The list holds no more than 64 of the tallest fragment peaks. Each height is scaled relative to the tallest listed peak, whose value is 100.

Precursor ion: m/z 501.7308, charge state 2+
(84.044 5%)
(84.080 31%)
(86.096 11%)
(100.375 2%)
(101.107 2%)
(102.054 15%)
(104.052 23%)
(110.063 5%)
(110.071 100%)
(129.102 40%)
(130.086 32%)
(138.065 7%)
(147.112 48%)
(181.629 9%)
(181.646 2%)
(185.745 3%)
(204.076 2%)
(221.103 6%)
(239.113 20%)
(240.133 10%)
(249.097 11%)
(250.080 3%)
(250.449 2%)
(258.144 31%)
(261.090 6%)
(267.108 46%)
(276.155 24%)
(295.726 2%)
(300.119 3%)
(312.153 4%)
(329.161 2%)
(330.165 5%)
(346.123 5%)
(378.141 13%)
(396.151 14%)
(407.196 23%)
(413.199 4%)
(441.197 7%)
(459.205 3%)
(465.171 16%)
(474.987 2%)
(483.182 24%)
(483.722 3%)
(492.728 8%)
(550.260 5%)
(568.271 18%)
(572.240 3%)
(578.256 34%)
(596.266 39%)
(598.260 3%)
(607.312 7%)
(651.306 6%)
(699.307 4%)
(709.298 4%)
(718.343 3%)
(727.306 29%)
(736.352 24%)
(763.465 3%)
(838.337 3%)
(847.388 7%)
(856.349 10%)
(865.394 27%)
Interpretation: HEESIMEK
Certainty: 99%
Not ruled out: none in contention
Modified residues: none
Molecular formula: C41H67N11O16S
Calculated monoisotopic mass: 1001.4488 Da
Precursor error: -1.7 ppm
Explained intensity: 89%
Residues whose order the peaks leave open: none
Explained peaks:
ion	m/z
y1	147.112
y2	276.155
y3	407.196
y5	607.312
y6	736.352
y7	865.394
b2	267.108
b3	396.151
b4	483.182
b5	596.266
b6	727.306
b7	856.349
y1-18	129.102
y1-17	130.086
y2-18	258.144
y6-18	718.343
y7-18	847.388
b2-18	249.097
b3-18	378.141
b4-18	465.171
b5-18	578.256
b6-18	709.298
b7-18	838.337
a2	239.113
a5	568.271
a6	699.307
prec-18^2+	492.728
int ME	261.090
int ESI-18	312.153
int ESI	330.165
int EES	346.123
int EESI	459.205
imm(E-18)	84.044
imm(K-17)	84.080
imm(L/I)	86.096
imm(K)	101.107
imm(E)	102.054
imm(M)	104.052
imm(H)	110.071

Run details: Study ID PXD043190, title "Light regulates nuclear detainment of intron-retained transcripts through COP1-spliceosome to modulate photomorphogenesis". Organism(s): Arabidopsis thaliana. Recorded for this sample: genotype: DCS1 overexpression (YFP tag); treatment: immunoprecipitation bait DCS1 (YFP tag). Digestion protease: trypsin. MS2 spectra: HCD, acquired on Orbitrap Fusion.